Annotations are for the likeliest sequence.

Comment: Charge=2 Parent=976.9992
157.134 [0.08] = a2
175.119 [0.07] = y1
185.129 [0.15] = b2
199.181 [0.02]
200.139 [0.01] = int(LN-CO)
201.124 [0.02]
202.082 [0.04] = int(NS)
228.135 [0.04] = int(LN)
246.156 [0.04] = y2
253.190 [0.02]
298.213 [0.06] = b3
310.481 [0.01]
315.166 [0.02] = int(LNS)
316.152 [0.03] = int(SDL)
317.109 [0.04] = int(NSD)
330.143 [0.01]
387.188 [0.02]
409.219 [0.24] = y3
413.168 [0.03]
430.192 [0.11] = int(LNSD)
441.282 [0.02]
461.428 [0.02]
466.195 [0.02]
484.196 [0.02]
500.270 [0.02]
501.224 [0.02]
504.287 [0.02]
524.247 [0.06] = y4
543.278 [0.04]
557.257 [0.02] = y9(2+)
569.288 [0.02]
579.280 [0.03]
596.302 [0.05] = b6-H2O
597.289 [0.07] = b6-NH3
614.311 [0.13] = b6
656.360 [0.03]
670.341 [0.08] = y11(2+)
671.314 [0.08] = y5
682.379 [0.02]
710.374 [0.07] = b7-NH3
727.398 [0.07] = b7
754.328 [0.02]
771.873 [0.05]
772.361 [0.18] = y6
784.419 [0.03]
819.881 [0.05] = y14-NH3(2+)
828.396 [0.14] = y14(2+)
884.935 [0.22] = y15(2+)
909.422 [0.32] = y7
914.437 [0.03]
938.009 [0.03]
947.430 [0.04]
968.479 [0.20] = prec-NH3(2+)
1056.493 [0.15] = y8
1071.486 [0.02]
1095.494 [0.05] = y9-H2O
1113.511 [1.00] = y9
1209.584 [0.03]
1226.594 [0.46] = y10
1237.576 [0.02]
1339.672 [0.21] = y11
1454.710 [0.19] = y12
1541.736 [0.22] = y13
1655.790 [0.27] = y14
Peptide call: ALLNSDLIGFHTFDYAR, probability 99%
Modifications: none
Formula: C90H133N23O26
Calculated monoisotopic mass: 1951.9792 Da
Mass error: +2.4 ppm
Precursor neutral mass: 1951.984 Da
Order not shown by the fragments: A1-L2

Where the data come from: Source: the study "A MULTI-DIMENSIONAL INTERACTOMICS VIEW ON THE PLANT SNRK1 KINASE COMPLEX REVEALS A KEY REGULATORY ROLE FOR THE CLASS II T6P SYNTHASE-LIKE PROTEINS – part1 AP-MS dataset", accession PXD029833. This one is from Arabidopsis thaliana. The peptides come from proteins digested with trypsin.